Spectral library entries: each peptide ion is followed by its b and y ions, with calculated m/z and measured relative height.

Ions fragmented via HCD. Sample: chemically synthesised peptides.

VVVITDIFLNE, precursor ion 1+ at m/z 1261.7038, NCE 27
199.144	132	b2
262.103	72	y2
298.213	491	b3
375.187	56	y3
411.297	306	b4
512.344	170	b5
522.256	71	y4
627.371	999	b6
635.340	50	y5
740.455	679	b7
887.524	617	b8
1000.608	107	b9

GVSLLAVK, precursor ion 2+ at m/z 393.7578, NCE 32
147.113	369	y1
157.097	325	b2
246.181	271	y2
317.218	372	y3
430.302	359	y4
543.386	168	y5
630.419	999	y6

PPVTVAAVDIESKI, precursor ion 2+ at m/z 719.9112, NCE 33
132.102	50	y1
195.113	69	b2
260.197	387	y2
294.181	298	b3
347.229	430	y3
395.229	262	b4
476.271	239	y4
494.297	251	b5
565.334	288	b6
589.356	180	y5
636.372	370	b7
654.364	60	b13++
671.385	164	y13++
704.383	80	y6
735.440	334	b8
803.451	55	y7
850.467	999	b9
874.488	126	y8
945.525	282	y9
963.551	217	b10
1044.594	99	y10
1092.594	309	b11
1145.641	230	y11
1179.626	167	b12
1244.710	74	y12
1341.762	69	y13

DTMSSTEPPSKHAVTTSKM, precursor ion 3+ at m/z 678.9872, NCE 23
150.058	101	y1
217.082	413	b2
278.153	35	y2
348.122	111	b3
365.185	17	y3
435.154	167	b4
437.726	32	y8++
466.233	16	y4
501.774	7	y9++
522.186	22	b5
545.290	12	y10++
567.281	68	y5
593.816	26	y11++
642.342	986	y12++
649.788	72	b12++
666.349	96	y6
685.306	136	b13++
706.864	146	y13++
734.840	55	b14++
737.386	41	y7
752.277	50	b7
757.388	317	y14++
785.364	9	b15++
800.904	524	y15++
844.420	999	y16++
874.445	12	y8
879.404	49	b17++
909.940	434	y17++
943.452	97	b18++
1283.678	11	y12

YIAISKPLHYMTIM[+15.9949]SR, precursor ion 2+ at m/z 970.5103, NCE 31
175.119	45	y1
262.151	24	y2
277.155	616	b2
348.192	999	b3
409.186	30	y3
461.276	88	b4
522.270	16	y4
527.744	50	y8++
548.308	62	b5
623.318	31	y5
632.812	95	y10++
676.403	39	b6
696.860	83	y11++
740.376	76	y12++
754.359	61	y6
773.456	18	b7
796.918	48	y13++
832.437	109	y14++
917.422	102	y7
1023.599	52	b9
1054.481	97	y8
1167.565	30	y9
1186.662	17	b10
1264.618	631	y10
1392.713	46	y11
1479.745	132	y12
1663.866	27	y14

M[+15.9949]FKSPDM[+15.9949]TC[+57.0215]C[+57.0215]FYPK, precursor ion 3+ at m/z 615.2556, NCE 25
147.113	136	y1
244.166	999	y2
295.111	110	b2
357.668	30	y5++
361.663	112	b6++
407.229	198	y3
423.206	36	b3
435.180	249	b7++
437.683	124	y6++
485.704	117	b8++
488.207	137	y7++
510.238	101	b4
554.297	132	y4
561.724	87	y8++
565.719	45	b9++
607.291	18	b5
645.735	62	b10++
667.764	110	y10++
711.280	120	y11++
714.328	484	y5
719.269	107	b11++
722.318	268	b6
775.328	302	y12++
800.801	91	b12++
848.862	180	y13++
869.353	97	b7
874.359	547	y6
970.401	72	b8
975.406	440	y7
1122.442	29	y8
1130.432	34	b9

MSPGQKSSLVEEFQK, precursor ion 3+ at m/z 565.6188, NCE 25
147.113	69	y1
219.080	259	b2
275.171	22	y2
390.200	39	y6++
422.240	35	y3
446.742	15	y7++
458.731	12	b9++
501.213	8	b5
508.266	15	b10++
533.774	21	y9++
551.282	85	y4
597.822	10	y10++
629.308	11	b6
637.308	11	b12++
680.325	162	y5
690.362	80	y12++
738.888	999	y13++
779.393	100	y6
782.404	242	y14++
803.372	9	b8
892.477	12	y7
916.456	29	b9
979.509	12	y8
1066.542	19	y9